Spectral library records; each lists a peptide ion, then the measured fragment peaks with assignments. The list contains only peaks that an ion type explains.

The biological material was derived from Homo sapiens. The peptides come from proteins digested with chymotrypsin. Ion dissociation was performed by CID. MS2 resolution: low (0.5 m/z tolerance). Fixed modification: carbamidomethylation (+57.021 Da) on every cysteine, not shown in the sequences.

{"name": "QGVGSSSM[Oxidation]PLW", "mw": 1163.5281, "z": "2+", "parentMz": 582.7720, "peaks": {"205.16": [25, "y1+"], "342.15": [2, "b4+"], "415.29": [70, "y3+"], "416.18": [11, "y3+ isotope"], "429.20": [2, "b5+"], "516.35": [4, "b6+"], "562.23": [5, "y4+"], "573.83": [42, "p-H2O++"], "649.35": [3, "y5+"], "732.29": [10, "b8-H2O+"], "736.41": [5, "y6+"], "750.30": [89, "b8+"], "751.30": [18, "b8+ isotope"], "847.40": [2, "b9+"], "880.33": [4, "y8+"], "942.39": [2, "b10-H2O+"], "960.42": [100, "b10+"]}}
Confidence: high, 99%

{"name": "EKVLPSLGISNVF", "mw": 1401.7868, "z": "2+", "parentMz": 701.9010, "peaks": {"452.33": [33, "b4-H2O+"], "466.21": [6, "y4+"], "470.31": [33, "b4+"], "471.31": [10, "b4+ isotope"], "619.49": [66, "b12++"], "636.41": [21, "y6+ or b6-H2O+"], "692.75": [38, "p-H2O++"], "749.42": [15, "y7+"], "767.42": [20, "b7+"], "836.50": [6, "y8+"], "919.53": [9, "b9-H2O+"], "933.51": [100, "y9+"], "934.52": [21, "y9+ isotope"], "937.54": [17, "b9+"], "938.55": [6, "b9+ isotope"], "1046.57": [6, "y10+"], "1120.54": [6, "b11-H2O+"], "1138.62": [6, "b11+"], "1219.71": [7, "b12-H2O+"]}}
Confidence: high, 99%

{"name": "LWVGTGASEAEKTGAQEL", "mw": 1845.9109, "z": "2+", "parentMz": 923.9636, "peaks": {"300.27": [14, "b2+"], "371.25": [9, "a3+ or y3-H2O+"], "399.33": [9, "b3+"], "615.37": [10, "b12++"], "618.37": [21, "y6+"], "667.37": [24, "b7-H2O+"], "685.34": [13, "b7+"], "724.97": [8, "y15++"], "728.37": [8, "y7-H2O+"], "746.40": [61, "y7+"], "747.51": [11, "y7+ isotope"], "754.43": [14, "b8-H2O+"], "774.51": [62, "y16++"], "794.02": [47, "b16++"], "857.55": [9, "y8-H2O+"], "858.57": [100, "b17++ or y17-H2O++"], "867.49": [11, "y17++"], "875.47": [36, "y8+"], "883.46": [21, "b9-H2O+"], "901.38": [20, "b9+"], "914.96": [20, "p-H2O++"], "946.50": [44, "y9+"], "954.47": [17, "b10-H2O+"], "972.50": [13, "b10+"], "1075.56": [24, "y10+"], "1076.54": [20, "y10+ isotope"], "1083.54": [23, "b11-H2O+"], "1101.49": [35, "b11+"], "1102.54": [8, "b11+ isotope"], "1162.59": [59, "y11+"], "1163.64": [12, "y11+ isotope"], "1229.62": [35, "b12+"], "1230.65": [9, "b12+ isotope"], "1233.59": [19, "y12+"], "1290.59": [36, "y13+"], "1330.69": [27, "b13+"], "1387.71": [13, "b14+"], "1391.65": [12, "y14+"], "1430.68": [9, "y15-H2O+"], "1448.71": [51, "y15+"], "1449.75": [11, "y15+ isotope"], "1458.72": [36, "b15+"], "1459.73": [11, "b15+ isotope"], "1547.75": [15, "y16+"], "1586.74": [8, "b16+"]}}
Confidence: high, 99%